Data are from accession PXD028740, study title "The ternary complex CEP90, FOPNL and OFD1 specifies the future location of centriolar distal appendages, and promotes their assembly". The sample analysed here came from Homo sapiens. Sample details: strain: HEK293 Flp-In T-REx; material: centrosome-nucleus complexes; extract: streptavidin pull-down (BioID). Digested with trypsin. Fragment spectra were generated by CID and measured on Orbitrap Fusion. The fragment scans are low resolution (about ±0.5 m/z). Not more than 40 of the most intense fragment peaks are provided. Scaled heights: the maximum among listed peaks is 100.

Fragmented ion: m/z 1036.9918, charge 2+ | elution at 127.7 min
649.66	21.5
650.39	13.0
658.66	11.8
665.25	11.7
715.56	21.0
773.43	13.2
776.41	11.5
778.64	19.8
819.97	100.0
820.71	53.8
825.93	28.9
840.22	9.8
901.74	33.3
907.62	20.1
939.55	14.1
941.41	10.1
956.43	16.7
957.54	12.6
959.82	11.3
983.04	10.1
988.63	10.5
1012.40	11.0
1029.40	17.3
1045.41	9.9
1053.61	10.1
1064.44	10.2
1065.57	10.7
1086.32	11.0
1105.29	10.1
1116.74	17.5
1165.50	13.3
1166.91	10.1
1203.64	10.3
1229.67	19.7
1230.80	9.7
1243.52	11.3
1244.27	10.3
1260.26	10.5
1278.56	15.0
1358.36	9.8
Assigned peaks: 773.43 [b8]; 939.55 [y8-H2O]; 941.41 [b10-NH3]; 1012.40 [b11-NH3]; 1029.40 [b11]; 1116.74 [b12]; 1203.64 [b13]; 1229.67 [y11]; 1230.80 [y11+i]
Matches:
1) ATGATQQDANASSLLDIYSF 0.90
Modified residues: none | Chemical formula: C89H137N23O34 | Share of listed intensity explained: 18% | Bonds covered: 5 of 19 | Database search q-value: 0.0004 | Species: Homo sapiens | Termini: one end was not made by the enzyme